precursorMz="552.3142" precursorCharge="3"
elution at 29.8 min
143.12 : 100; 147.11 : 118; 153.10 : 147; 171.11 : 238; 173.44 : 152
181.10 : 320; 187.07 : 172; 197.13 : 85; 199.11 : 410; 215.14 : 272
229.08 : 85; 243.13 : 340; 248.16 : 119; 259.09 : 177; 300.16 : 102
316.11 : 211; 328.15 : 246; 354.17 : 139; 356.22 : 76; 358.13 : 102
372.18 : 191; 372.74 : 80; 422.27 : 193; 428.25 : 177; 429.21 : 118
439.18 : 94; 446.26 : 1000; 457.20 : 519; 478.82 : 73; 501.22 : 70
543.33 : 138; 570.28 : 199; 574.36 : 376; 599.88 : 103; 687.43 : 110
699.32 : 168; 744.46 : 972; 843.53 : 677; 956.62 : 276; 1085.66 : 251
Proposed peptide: (+42.01)-VGEEIEIVGIKPTTK
Probability: 90%
Elemental formula: C74H127N17O25
Share of listed intensity explained: 90%
Backbone bonds with an ion: 11 of 14
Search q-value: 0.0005
Source protein: Elongation factor Tu (tuf, Q8R603)
Protein's organism: Fusobacterium nucleatum
Observed mass: 1653.921 Da
Order taken from the database: V1-G2, G9-I10, P12-T13
What each peak is: 446.26 = y4, 744.46 = y7, 843.53 = y8, 457.20 = b4, 199.11 = b2, 574.36 = y5, 243.13 = internal-EI, 181.10 = b2-H2O, 956.62 = y9, 215.14 = internal-EI-CO, 1085.66 = y10, 328.15 = b3, 171.11 = a2, 316.11 = internal-GEE, 570.28 = b5, 422.27 = y8++, 372.18 = internal-EEI, 259.09 = internal-EE, 428.25 = y4-H2O, 187.07 = internal-GE, 699.32 = b6, 354.17 = internal-EEI-H2O, 543.33 = y10++, 248.16 = y2, 147.11 = y1, 599.88 = y11++, 300.16 = a3, 439.18 = b4-H2O, 372.74 = y7++, 356.22 = internal-IEI, 478.82 = y9++, 501.22 = internal-EEIE

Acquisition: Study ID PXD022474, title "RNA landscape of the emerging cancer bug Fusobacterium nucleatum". In terms of species, the sample is from Fusobacterium nucleatum subsp. nucleatum ATCC 23726. Sample details: strain: ATCC 23726. The digesting enzyme was trypsin. Fragmentation by HCD; spectra measured on Orbitrap Fusion.